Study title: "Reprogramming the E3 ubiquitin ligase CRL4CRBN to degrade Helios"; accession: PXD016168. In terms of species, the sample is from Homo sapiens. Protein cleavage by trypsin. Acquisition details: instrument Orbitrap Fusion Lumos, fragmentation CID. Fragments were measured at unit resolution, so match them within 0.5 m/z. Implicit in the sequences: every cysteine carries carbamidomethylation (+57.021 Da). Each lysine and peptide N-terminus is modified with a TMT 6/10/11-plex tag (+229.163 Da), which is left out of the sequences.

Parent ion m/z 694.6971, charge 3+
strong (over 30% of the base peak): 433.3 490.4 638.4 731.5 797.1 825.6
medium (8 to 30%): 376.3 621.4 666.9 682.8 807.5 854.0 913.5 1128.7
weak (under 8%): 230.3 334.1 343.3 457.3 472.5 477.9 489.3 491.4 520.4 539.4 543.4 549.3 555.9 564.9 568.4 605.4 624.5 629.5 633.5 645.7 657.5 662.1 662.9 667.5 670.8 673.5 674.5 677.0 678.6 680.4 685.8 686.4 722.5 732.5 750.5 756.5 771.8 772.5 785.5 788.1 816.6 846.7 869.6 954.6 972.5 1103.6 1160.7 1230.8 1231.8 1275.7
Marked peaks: 376.3 y1 +K, 433.3 y2 +G, 621.4 y4 +MG, 750.5 y5 +E, 807.5 y6 +G, 954.6 y7 +F, 477.9 y7(2+), 343.3 b1 +I, 785.5 b5, 913.5 b6 +Q, 1128.7 b8 +SQ, 564.9 b8(2+), 1275.7 b9 +F, 638.4 b9(2+), 666.9 b10(2+) +G, 731.5 b11(2+) +E, 825.6 b13(2+) +MG, 854.0 b14(2+) +G, 555.9 b8-H2O(2+), 490.4 y3 or b2, 797.1 y13(2+) or b12(2+)
Match: IM[Oxidation]PPTQSQFGEMGGK (prob. 99%)
Modifications: oxidation on M2 | Theoretical neutral mass: 2081.0691 Da | Precursor error: +0.2 ppm | Intensity explained: 71% | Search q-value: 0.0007 | Source protein: Eukaryotic translation initiation factor 4 gamma 2 (EIF4G2, P78344) | Taxon: Homo sapiens | Order taken from the database: M2-T5, S7-Q8, M12-G13